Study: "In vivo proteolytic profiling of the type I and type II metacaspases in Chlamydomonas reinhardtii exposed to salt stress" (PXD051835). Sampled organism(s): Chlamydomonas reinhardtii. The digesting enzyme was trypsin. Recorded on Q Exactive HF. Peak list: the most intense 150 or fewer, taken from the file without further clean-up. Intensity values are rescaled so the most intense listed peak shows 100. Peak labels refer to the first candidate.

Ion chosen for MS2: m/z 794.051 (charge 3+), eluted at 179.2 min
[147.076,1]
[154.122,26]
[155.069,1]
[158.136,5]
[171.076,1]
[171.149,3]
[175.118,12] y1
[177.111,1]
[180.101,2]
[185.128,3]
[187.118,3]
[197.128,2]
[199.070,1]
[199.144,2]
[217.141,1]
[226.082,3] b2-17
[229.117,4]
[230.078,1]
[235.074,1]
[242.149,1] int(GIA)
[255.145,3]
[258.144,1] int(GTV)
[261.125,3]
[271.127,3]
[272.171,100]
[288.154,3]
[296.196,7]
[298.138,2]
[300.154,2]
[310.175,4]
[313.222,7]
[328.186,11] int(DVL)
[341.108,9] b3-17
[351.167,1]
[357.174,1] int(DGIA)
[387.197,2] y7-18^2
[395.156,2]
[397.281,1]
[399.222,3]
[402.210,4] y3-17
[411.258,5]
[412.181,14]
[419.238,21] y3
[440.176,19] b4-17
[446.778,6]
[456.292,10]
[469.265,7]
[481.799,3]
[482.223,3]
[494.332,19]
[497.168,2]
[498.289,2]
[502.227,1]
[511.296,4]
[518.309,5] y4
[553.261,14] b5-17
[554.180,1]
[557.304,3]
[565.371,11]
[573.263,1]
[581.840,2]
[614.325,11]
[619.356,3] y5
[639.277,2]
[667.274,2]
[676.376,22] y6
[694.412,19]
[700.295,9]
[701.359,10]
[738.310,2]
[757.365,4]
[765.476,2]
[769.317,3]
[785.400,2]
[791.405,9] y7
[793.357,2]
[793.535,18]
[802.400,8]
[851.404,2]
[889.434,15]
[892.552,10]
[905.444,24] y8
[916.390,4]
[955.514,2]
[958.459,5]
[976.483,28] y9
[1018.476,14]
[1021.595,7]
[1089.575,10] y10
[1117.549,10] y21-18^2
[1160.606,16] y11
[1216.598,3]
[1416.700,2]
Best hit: QNDVLMSFDGIAIANDGTVPFR
Est. probability: 0.85
Elemental formula: C104H162N28O34S
Monoisotopic mass: 2379.1529 Da
Backbone bonds with an ion: 10 of 21
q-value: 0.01
From protein: Protease Do-like PDZ domain-containing protein (CHLRE_13g579901v5, A0A2K3D0A8)
Residues: 396-417
Taxon: Chlamydomonas reinhardtii
Residues the ladder does not order: Q1-I11, P20-F21